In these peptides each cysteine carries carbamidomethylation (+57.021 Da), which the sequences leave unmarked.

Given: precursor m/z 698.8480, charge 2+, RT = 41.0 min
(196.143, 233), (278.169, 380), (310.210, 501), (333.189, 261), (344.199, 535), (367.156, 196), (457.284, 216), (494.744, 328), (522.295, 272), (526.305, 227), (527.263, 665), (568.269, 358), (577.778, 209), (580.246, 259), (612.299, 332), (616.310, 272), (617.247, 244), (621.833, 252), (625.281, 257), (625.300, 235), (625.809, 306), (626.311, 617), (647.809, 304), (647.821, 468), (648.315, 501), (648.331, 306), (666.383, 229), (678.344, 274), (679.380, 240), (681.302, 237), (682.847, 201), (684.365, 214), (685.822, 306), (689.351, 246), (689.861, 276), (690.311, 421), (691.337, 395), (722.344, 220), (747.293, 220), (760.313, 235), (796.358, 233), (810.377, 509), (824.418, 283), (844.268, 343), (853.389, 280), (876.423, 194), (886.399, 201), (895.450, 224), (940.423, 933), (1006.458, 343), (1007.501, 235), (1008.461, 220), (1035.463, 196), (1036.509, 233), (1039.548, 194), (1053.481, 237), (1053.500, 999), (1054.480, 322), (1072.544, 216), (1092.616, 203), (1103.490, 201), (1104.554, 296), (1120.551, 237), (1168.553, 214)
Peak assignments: 527.263: y4 | 853.389: y6 +YY | 940.423: y7 +S | 1053.500: y8 +L | 344.199: b3 +FPV | 457.284: b4 +L | 1007.501: b8 | 625.809: b10 2+ +QD | 568.269: y9-NH3 2+ | 616.310: y10-H2O 2+ | 526.305: b5-H2O
Sequences that fit: {"FPVLSYYHQDK": 0.99}
Modified residues: none | Elemental formula: C67H93N15O18 | Bond coverage: 6 of 10 | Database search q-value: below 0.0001 | Protein: Phosphatidylinositol-3,5-bisphosphate 3-phosphatase MTMR6 (MTMR6, Q9Y217) | Location: 186-196 | Taxon: Homo sapiens | Measured neutral mass: 1395.681 Da

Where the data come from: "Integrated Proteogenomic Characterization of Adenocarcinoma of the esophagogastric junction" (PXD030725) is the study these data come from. Species: Homo sapiens. Recorded for this sample: material: esophagogastric junction tissue. The enzyme used for digestion was trypsin. For these measurements the instrument was autoflex.